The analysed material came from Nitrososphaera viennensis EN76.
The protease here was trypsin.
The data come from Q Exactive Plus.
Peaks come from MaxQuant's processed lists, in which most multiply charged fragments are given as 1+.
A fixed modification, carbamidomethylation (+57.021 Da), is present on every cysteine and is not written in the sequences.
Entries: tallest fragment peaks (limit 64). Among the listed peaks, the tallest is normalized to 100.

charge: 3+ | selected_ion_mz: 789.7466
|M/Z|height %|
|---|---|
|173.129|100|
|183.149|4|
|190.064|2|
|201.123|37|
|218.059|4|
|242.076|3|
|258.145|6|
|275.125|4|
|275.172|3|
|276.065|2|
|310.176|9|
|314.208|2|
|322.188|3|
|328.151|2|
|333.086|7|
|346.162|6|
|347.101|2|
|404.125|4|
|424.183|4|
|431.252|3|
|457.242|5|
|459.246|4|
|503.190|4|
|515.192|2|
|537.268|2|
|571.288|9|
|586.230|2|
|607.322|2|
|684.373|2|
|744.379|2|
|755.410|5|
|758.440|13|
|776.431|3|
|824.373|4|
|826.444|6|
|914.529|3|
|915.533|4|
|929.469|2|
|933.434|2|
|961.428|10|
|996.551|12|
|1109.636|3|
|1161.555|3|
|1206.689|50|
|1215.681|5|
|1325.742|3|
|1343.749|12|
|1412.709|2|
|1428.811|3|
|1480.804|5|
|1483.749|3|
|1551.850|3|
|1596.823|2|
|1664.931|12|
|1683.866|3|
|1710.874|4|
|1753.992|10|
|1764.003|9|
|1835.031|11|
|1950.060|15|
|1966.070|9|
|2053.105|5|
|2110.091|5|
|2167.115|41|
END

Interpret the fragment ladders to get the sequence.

The neutral mass calculated from the precursor m/z 789.7466 and charge 3+ is 2366.218 Da.

Stepping through the y ions from the C-terminus, beginning from water plus a proton (19.018):
y2 310.176: +291.158 = maybe K + Y; order not shown
y3 457.242: +147.066 = F
y4 571.288: +114.046 = N
y5 684.373: +113.085 = L/I
y6 755.410: +71.037 = A
y7 826.444: +71.034 = A
y9 996.551: +170.107 = maybe A + V, or G + L/I; order not shown
y10 1109.636: +113.085 = L/I
y11 1206.689: +97.053 = P
y12 1343.749: +137.060 = H
y13 1480.804: +137.055 = H
y14 1551.850: +71.046 = A
y15 1664.931: +113.081 = L/I
y16 1764.003: +99.072 = V
y17 1835.031: +71.028 = A
y18 1950.060: +115.029 = D
y19 2110.091: +160.031 = C(+57.02)
y20 2167.115: +57.024 = G
Gap between the last y ion and the whole peptide (MH+): 200.11 = maybe L/I + S, or T + V; order not shown

b ions in order from the N-terminus, measured from a proton (1.007):
b2 201.123: +200.116 = maybe L/I + S, or T + V; order not shown
b3 258.145: +57.022 = G
b? 1161.555: +903.410 = residues not identified by this step
b? 1683.866: +522.311 = residues not identified by this step

Together the steps give (200.116 Da)GCDAVLAHHPL(170.107 Da)AALNF(291.158 Da), with each open stretch written as its mass. Each L may be isoleucine.

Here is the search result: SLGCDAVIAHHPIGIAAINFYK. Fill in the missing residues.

SL weighs 200.116, for the gap of 200.116.
GI weighs 170.106, for the gap of 170.107.
YK weighs 291.158, for the gap of 291.158.
The peptide's calculated mass is 2366.221 Da.

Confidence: 99%
Peak identities: {"310.176": "y2+", "457.242": "y3+", "571.288": "y4+", "684.373": "y5+", "755.410": "y6+", "826.444": "y7+", "996.551": "y9+", "1109.636": "y10+", "1206.689": "y11+", "1343.749": "y12+", "1480.804": "y13+", "1551.850": "y14+", "776.431": "y14++", "1664.931": "y15+", "1764.003": "y16+", "1835.031": "y17+", "1950.060": "y18+", "2110.091": "y19+", "2167.115": "y20+", "201.123": "b2+", "258.145": "b3+", "1161.555": "b11+", "1683.866": "b17+", "515.192": "b5-H2O+", "586.230": "b6-H2O+", "173.129": "a2+", "190.064": "internal GC-CO", "218.059": "internal GC", "275.125": "internal HH", "276.065": "internal CD", "322.188": "internal IAH", "333.086": "internal GCD", "346.162": "internal AHH", "347.101": "internal CDA", "404.125": "internal GCDA", "459.246": "internal IAHH"}